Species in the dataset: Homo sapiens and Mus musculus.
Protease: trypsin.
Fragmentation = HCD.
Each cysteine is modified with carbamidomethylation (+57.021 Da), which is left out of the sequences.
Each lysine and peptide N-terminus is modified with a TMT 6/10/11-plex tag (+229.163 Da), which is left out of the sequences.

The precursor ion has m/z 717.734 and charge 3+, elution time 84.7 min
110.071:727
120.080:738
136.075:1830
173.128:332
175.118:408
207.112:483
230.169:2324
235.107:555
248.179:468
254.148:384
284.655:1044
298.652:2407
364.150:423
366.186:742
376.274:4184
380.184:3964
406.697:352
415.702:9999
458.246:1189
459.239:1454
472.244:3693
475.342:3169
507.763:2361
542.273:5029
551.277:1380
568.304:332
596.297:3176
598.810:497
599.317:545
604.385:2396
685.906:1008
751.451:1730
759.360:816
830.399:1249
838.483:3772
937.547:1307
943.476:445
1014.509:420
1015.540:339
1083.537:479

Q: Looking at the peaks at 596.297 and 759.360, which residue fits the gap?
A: Gap of 163.063 observed, consistent with residue mass 163.063 for tyrosine (Y).

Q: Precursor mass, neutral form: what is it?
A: Neutral mass = 3 × (m/z − 1.00728) = 2150.180 Da.

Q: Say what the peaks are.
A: 110.071 (imm H), 120.080 (imm F), 136.075 (imm Y), 207.112 (internal-YA-CO), 230.169 (cleaved tag), 235.107 (internal-YA), 298.652 (b3++), 364.150 (internal-SFE), 376.274 (y1+), 380.184 (b4++), 406.697 (b5-H2O++), 415.702 (b5++), 459.239 (b2+), 472.244 (b6++), 475.342 (y2+), 507.763 (b7++), 542.273 (b8-H2O++), 551.277 (b8++), 568.304 (a3+), 596.297 (b3+), 598.810 (b9-H2O++), 599.317 (b9-H2O++ isotope), 604.385 (y3+), 751.451 (y4+), 759.360 (b4+), 830.399 (b5+), 838.483 (y5+), 937.547 (y6+), 943.476 (b6+), 1014.509 (b7+), 1083.537 (b8-H2O+)

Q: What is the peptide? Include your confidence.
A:
1. NDHYALASLVSFEVK, 99%

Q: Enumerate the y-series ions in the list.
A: y1, y2, y3, y4, y5 and y6.